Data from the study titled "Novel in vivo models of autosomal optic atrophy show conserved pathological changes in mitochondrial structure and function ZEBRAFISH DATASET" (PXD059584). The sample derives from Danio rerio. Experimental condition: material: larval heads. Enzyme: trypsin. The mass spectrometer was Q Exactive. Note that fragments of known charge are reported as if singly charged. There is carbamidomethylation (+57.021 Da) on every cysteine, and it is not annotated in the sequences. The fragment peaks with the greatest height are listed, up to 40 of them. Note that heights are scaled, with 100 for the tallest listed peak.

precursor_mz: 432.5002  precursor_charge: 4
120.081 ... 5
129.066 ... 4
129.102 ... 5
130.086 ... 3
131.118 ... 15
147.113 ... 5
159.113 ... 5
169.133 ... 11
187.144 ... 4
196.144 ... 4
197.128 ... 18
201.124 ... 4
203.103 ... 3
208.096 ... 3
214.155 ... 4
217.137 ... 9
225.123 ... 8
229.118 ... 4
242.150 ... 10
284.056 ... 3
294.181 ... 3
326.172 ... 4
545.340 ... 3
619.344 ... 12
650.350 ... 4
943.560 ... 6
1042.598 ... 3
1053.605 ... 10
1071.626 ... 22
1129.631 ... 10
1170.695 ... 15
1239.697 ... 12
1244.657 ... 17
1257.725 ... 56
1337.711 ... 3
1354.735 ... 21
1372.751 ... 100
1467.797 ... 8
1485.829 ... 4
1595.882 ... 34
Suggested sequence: LQIDSVQREIERLK - very high
PTMs: none
Formula: C74H131N23O24
Calculated mass: 1725.9737 Da
Matched intensity: 66%
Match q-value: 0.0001
Species: Danio rerio
Observed mass: 1725.972 Da
Matched peaks:
y1-H2O 129.102
y1-NH3 130.086
y1 147.113
int(ID-CO) 201.124
a2 214.155
b2-NH3 225.123
int(ID) 229.118
b2 242.150
y4 545.340
y7 943.560
y8 1071.626
y9 1170.695
y10 1257.725
y11-H2O 1354.735
y11 1372.751
b12 1467.797
y12 1485.829
y13-H2O 1595.882